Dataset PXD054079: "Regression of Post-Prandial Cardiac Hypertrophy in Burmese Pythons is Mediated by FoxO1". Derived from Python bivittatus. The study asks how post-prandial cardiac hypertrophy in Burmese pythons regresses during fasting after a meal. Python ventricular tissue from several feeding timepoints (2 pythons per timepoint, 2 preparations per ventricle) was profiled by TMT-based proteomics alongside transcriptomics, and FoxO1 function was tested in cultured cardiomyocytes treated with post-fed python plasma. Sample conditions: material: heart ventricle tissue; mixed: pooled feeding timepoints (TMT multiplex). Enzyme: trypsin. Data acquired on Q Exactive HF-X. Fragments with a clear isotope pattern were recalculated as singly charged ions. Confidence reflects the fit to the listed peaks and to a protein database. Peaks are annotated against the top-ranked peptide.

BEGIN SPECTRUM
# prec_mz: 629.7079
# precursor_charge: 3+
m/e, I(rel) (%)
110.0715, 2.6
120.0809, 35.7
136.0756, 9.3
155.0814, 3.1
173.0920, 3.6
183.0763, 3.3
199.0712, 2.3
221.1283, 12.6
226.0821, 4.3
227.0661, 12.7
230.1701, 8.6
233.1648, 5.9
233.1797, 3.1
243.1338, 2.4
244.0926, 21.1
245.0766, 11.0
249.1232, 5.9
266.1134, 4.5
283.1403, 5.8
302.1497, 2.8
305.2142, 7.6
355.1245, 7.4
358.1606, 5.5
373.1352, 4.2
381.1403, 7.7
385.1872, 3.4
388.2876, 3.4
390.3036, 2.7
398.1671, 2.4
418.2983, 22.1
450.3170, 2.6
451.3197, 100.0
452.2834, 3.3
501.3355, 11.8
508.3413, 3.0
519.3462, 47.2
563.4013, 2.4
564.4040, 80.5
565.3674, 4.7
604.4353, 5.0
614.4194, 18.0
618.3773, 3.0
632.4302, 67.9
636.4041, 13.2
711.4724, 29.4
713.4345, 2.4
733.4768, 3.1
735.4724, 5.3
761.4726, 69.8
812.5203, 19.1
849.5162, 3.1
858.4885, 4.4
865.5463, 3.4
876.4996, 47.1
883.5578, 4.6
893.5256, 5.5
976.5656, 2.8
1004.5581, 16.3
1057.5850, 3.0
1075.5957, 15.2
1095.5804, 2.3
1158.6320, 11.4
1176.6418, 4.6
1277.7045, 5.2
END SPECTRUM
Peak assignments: y1 (451.3197) | y2 (564.4040) | y3 (711.4724) | y4 (812.5203) | y5 (883.5578) | b1 (418.2983) | b2 (519.3462) | b3 (632.4302) | b4 (761.4726) | b5 (876.4996) | b6 (1004.5581) | b7 (1075.5957) | b8 (1176.6418) | y5-H2O (865.5463) | b2-H2O (501.3355) | b3-H2O (614.4194) | b5-H2O (858.4885) | b7-H2O (1057.5850) | b8-H2O (1158.6320) | a1 (390.3036) | a3 (604.4353) | a4 (733.4768) | a6 (976.5656) | internal AT-H2O (155.0814) | internal AT (173.0920) | internal TF-CO (221.1283) | internal ED-H2O (227.0661) | internal IE (243.1338) | internal DQ (244.0926) | internal ED (245.0766) | internal TF (249.1232) | internal EDQ-H2O (355.1245) | internal IED (358.1606) | internal EDQ (373.1352) | imm(F) (120.0809) | tag ion (305.2142)
Putative IDs:
  (tmtpro)-LTIEDQATFIK(tmtpro) | almost certain, 99%
Molecular formula: C74[13C]14H145N15[15N]4O25 | Precursor error: +0.5 ppm | Intensity explained: 85% | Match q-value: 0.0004 | Protein: Dystroglycan 1 (DAG1, A0A9F2KW30) | Protein's organism: Python bivittatus